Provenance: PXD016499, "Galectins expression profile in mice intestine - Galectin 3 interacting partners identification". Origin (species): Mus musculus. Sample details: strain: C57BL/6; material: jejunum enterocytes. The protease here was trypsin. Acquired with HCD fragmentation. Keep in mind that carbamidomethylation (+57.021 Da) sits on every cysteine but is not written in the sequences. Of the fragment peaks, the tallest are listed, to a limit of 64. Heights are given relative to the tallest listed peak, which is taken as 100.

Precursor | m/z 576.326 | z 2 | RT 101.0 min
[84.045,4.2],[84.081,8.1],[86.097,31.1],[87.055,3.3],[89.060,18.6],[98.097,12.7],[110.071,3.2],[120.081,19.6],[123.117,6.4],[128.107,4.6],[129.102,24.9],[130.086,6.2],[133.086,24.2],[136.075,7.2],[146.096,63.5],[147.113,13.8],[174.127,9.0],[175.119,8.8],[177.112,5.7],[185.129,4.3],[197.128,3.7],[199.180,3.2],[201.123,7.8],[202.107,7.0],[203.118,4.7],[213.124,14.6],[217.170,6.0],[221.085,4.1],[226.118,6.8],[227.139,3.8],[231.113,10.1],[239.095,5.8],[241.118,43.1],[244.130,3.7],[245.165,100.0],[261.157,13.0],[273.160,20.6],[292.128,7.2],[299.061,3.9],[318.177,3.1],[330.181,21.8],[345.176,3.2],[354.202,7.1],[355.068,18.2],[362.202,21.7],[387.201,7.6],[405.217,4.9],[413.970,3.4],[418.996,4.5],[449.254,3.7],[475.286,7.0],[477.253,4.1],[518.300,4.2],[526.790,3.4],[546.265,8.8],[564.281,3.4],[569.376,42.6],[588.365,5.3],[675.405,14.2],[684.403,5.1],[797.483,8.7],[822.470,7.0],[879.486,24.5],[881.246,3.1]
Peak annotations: 147.113 y1 +K | 261.157 y2 +N | 362.202 y3 +T | 475.286 y4 +I | 588.365 y5 +L | 675.405 y6 +S | 822.470 y7 +F | 879.486 y8 +G | 273.160 b2 +[Delta:H(2)C(2)]-VF | 330.181 b3 +G | 477.253 b4 +F | 564.281 b5 +S | 129.102 y1-18 | 130.086 y1-17 | 244.130 y2-17 | 345.176 y3-17 | 546.265 b5-18 | 98.097 a1 | 245.165 a2 | 449.254 a4 | 201.123 int SL | 292.128 int GFS | 84.081 imm. K-17 | 86.097 imm. L/I | 87.055 imm. N | 120.081 imm. F
Ranking:
* [Delta:H(2)C(2)]-VFGFSLITNK 0.85
* other 0.15
Modified residues: an acetaldehyde adduct on the N-terminus
Calculated monoisotopic mass: 1150.6386 Da
Cleavages seen: 8 of 9
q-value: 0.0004
From protein: Purine nucleoside phosphorylase (Pnp, P23492)
Residues: 235-244
Protein's organism: Mus musculus
Stretches of unproven order: V1-F2